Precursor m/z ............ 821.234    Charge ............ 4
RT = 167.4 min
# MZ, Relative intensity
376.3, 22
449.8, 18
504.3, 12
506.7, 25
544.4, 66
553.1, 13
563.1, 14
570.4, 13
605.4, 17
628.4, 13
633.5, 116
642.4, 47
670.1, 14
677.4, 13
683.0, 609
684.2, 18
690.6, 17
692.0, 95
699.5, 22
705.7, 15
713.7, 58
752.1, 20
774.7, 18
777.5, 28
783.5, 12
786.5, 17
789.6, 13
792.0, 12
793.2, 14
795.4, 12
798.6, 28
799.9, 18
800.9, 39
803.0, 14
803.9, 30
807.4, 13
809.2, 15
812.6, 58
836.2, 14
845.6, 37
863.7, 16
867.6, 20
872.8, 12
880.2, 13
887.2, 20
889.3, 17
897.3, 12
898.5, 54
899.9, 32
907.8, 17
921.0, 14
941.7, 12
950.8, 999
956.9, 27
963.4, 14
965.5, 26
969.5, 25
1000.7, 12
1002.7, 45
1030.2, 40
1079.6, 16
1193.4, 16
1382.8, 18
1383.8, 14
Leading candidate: (+229.16)-NLLEISGPETVPLPNVPSIALPSK(+42.01)PAK(+229.16) [good, 90%]
Modified residues: a TMT 6/10/11-plex tag on the N-terminus, acetylation on K24 and a TMT 6/10/11-plex tag on K27; Molecular formula: C145[13C]8H255N33[15N]2O43; Monoisotopic mass: 3280.9052 Da; Share of listed intensity explained: 61%; Species: Homo sapiens; Neutral mass: 3280.907 Da
Ion assignments: y1 376.3, y3 544.4, b11-H2O++ 683.0, b11++ 692.0, b4 699.5, b5 812.6, y6 898.5, y16++ 950.8

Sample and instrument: The sample under study is from Homo sapiens. Sample conditions: material: cells; health: high grade serous ovarian cancer; extract: acetyl-lysine peptide enrichment (acetylome); multiplexed conditions: cell line pairs (platinum-sensitive and resistant), carboplatin 8 h, 24 h or vehicle, plus bridge channel. The digestion used trypsin. Instrument: Orbitrap Fusion; fragmentation: CID. Expect fragment mass errors of up to 0.5 m/z.